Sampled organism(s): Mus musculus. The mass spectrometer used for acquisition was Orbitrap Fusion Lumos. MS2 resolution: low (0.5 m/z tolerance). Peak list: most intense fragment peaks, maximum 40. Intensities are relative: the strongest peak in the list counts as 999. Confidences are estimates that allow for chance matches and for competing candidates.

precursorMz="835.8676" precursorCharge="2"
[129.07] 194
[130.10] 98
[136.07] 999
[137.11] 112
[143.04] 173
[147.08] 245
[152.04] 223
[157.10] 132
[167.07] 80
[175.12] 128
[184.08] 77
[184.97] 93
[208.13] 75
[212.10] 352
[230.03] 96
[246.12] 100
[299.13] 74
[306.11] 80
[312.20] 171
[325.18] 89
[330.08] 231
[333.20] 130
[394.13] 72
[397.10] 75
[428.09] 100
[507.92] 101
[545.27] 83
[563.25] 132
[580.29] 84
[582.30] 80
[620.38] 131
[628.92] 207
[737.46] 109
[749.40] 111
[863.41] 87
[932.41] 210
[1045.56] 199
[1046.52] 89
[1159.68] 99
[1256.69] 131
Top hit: AASSPNLS[Phospho]NGETESVK [0.90]; AASS[Phospho]PNLSNGETESVK [0.05]
The fragments leave the site open.
Calculated mass: 1669.7196 Da | Error: +0.6 ppm | Matched intensity: 48% | Cleavages seen: 8 of 15 | Order not shown by the fragments: S4-S8, G10-E11, T12-E13
Fragment annotation for the leading candidate: y1-H2O = 129.07, b2 = 143.04, y1 = 147.08, b3-H2O = 212.10, b3 = 230.03, y2 = 246.12, b4-H2O = 299.13, y3 = 333.20, b5-NH3 = 397.10, y5-H2O = 545.27, y5 = 563.25, y11-H3PO4++ = 580.29, y11-H2O++ = 620.38, y12-H3PO4++ = 628.92, y7 = 749.40, y8 = 863.41, y9-H3PO4 = 932.41, y10-H3PO4 = 1045.56, y10-H3PO4 iso1 = 1046.52, y12-H3PO4 = 1256.69